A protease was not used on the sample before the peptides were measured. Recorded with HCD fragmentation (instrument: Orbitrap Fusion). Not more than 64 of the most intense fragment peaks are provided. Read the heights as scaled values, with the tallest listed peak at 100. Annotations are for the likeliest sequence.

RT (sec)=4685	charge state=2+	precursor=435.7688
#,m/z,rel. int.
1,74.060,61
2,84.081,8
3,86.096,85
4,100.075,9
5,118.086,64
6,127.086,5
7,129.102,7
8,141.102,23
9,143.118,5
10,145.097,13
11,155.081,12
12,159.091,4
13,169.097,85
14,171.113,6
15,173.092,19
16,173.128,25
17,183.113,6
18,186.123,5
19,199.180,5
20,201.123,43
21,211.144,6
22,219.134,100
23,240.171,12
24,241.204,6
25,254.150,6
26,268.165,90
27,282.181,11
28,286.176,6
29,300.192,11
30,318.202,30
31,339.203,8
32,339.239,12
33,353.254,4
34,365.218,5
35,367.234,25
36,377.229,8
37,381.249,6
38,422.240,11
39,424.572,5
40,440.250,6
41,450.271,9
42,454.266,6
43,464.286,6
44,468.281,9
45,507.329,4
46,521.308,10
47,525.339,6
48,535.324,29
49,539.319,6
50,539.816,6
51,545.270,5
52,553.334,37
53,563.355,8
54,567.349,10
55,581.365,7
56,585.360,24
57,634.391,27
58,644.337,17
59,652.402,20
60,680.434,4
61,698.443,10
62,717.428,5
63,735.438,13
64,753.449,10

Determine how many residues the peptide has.
Peptide length = 9 residues.

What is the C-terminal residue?
Valine, i.e. V.

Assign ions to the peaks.
* 118.086 = y1 +V
* 219.134 = y2 +T
* 318.202 = y3 +V
* 585.360 = y6 +PAV
* 698.443 = y7 +L
* 173.092 = b2 +AT
* 286.176 = b3 +L
* 454.266 = b5 +PA
* 553.334 = b6 +V
* 652.402 = b7 +V
* 753.449 = b8 +T
* 100.075 = y1-H2O
* 201.123 = y2-H2O
* 300.192 = y3-H2O
* 567.349 = y6-H2O
* 680.434 = y7-H2O
* 155.081 = b2-H2O
* 268.165 = b3-H2O
* 365.218 = b4-H2O
* 535.324 = b6-H2O
* 634.391 = b7-H2O
* 735.438 = b8-H2O
* 145.097 = a2
* 525.339 = a6
* 141.102 = PA-CO internal
* 143.118 = AV-CO internal
* 169.097 = PA internal
* 171.113 = AV internal
* 211.144 = LP internal
* 282.181 = LPA internal
* 367.234 = PAVV internal
* 381.249 = LPAV internal
* 468.281 = PAVVT internal
* 74.060 = immonium T
* 86.096 = immonium L/I

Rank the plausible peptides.
- ATLPAVVTV | 0.99

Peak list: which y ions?
y1, y2, y3, y6 and y7.

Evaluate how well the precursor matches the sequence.
By calculation the m/z is 435.7684, which means an error of +1.0 ppm.